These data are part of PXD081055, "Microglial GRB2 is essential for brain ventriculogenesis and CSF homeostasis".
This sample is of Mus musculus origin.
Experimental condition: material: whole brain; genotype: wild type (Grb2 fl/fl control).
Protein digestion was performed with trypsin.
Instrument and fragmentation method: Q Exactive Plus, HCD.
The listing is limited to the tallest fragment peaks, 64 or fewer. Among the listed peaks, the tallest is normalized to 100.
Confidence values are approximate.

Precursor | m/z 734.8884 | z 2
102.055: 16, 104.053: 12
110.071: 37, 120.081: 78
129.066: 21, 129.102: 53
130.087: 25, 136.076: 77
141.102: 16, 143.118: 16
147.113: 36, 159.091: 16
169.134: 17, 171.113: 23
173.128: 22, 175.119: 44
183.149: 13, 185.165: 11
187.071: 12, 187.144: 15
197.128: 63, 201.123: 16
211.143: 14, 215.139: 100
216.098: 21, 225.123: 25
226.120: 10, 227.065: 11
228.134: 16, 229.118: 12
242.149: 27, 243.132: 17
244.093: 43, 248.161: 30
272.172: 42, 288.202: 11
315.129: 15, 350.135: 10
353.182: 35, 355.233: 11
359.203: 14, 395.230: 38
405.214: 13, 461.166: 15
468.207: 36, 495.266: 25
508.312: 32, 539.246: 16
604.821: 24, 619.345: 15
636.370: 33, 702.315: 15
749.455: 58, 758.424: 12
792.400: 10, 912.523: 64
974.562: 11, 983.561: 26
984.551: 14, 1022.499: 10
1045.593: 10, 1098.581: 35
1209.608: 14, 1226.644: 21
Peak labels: 147.113 -> y1 +K, 248.161 -> y2 +T, 395.230 -> y3 +F, 508.312 -> y4 +L, 636.370 -> y5 +Q, 749.455 -> y6 +L, 912.523 -> y7 +Y, 983.561 -> y8 +A, 1098.581 -> y9 +D, 1226.644 -> y10 +Q, 243.132 -> b2 +EI, 129.102 -> y1-H2O, 130.087 -> y1-NH3, 619.345 -> y5-NH3, 1209.608 -> y10-NH3, 604.821 -> y10-H2O²⁺, 225.123 -> b2-H2O, 353.182 -> b3-H2O, 468.207 -> b4-H2O, 539.246 -> b5-H2O, 702.315 -> b6-H2O, 102.055 -> a1, 215.139 -> a2, 187.071 -> internal DA, 216.098 -> internal QD-CO, 242.149 -> internal IQ, 244.093 -> internal QD, 315.129 -> internal QDA, 350.135 -> internal DAY, 355.233 -> internal LQL, 405.214 -> internal YLQ, 120.081 -> imm(F), 136.076 -> imm(Y)
What it could be:
- EIQDAYLQLFTK (confidence 99%)
PTMs: none; Calculated monoisotopic mass: 1467.7609 Da; Mass error: +0.9 ppm; Bond coverage: 10 of 11; Protein match: Phosphatidylinositol 3,4,5-trisphosphate-dependent Rac exchanger 1 protein (Prex1, Q69ZK0); Location: 1063-1074; Organism: Mus musculus; Observed mass: 1467.762 Da; Order taken from the database: E1-I2